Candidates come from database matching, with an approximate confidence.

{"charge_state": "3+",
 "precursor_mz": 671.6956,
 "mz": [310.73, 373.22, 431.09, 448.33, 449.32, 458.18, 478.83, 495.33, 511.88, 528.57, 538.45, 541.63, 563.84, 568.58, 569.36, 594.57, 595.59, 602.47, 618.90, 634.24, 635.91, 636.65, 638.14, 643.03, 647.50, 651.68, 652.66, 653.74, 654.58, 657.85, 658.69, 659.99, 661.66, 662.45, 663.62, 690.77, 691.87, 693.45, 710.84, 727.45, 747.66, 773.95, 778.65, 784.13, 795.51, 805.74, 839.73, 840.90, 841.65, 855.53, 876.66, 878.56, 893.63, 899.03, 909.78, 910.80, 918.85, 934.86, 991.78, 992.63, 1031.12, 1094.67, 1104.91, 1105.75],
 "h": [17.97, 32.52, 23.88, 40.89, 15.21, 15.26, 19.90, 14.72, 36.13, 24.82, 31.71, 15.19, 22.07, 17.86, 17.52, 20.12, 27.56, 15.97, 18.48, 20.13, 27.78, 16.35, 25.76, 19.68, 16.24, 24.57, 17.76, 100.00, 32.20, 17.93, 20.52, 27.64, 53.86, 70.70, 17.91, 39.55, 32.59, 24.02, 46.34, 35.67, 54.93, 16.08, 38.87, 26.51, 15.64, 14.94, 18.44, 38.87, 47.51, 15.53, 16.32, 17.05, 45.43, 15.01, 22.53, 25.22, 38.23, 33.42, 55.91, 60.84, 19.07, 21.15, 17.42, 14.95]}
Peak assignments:
653.74 b13-H2O++ or y11++
662.45 b13++
991.78 y8+
747.66 y6+
893.63 y16++
448.33 y3+
690.77 y5+
778.65 b8+
511.88 b10++
909.78 b9+
634.24 b12++
594.57 b6+
1104.91 y9+
876.66 y7+
795.51 y14++
449.32 y3+ M+1
1105.75 y9+ M+1
Best hit: VKPVAVLAMIDEGELDWK (prob. 99%)
Molecular formula: C92H149N21O27S
Precursor error: -0.1 ppm
Intensity explained: 35%
Cleavages seen: 10 of 17
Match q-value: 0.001
Residues whose order the peaks leave open: V1-K2, P3-V4, A5-V6, L7-A8, E14-L15, D16-K18

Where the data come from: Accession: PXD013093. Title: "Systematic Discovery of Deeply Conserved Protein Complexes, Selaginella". Derived from Selaginella moellendorffii. enzyme=trypsin. Recorded on Orbitrap Fusion Lumos. Expect fragment mass errors of up to 0.5 m/z.